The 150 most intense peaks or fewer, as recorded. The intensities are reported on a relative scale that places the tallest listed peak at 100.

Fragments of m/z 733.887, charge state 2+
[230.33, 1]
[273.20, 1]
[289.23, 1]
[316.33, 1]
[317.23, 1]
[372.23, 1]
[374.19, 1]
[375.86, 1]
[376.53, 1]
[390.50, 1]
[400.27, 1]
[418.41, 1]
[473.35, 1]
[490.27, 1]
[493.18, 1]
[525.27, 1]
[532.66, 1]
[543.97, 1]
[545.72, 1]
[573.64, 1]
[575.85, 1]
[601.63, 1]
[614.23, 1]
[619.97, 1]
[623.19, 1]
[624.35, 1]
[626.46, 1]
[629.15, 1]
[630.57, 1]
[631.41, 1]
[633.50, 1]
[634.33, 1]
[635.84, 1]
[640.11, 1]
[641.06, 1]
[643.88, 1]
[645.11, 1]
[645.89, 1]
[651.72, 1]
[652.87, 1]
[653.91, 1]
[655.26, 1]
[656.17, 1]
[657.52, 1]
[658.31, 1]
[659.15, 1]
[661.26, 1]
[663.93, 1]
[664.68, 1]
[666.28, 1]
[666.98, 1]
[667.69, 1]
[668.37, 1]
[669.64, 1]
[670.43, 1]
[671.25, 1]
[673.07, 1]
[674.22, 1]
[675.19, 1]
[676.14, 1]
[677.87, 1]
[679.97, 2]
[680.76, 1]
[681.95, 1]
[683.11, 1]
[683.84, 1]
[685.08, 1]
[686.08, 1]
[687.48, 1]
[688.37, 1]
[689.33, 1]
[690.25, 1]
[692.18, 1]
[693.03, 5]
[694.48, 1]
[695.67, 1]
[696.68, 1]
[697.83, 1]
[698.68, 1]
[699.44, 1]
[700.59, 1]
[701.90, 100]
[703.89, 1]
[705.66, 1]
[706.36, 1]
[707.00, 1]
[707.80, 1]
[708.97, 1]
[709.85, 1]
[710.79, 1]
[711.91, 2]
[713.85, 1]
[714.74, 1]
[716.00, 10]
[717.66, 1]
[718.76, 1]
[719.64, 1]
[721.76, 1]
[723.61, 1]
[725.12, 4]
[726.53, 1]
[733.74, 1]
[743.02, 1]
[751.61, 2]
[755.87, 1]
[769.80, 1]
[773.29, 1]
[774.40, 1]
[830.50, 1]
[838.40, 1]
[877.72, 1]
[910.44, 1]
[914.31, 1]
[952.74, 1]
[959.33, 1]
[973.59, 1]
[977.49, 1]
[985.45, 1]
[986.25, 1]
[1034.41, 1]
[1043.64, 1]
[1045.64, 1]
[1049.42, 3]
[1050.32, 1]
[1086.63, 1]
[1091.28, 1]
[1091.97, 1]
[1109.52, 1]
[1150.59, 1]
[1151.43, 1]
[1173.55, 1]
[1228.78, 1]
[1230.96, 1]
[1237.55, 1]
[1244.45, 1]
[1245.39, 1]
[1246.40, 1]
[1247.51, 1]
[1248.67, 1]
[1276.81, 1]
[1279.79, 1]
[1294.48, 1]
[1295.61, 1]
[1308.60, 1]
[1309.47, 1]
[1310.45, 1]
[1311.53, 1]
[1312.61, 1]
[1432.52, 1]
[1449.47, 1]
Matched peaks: no assignments
Candidate: not identified
Measured neutral mass: 1465.759 Da

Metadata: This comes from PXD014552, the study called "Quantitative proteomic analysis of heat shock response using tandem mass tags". The sample was taken from Saccharomyces cerevisiae. Recorded for this sample: run type: fraction series; method: TMT 2-plex, multinotch SPS-MS3, Orbitrap Fusion; fraction: fraction 17. Fragment m/z values are accurate only to about 0.5.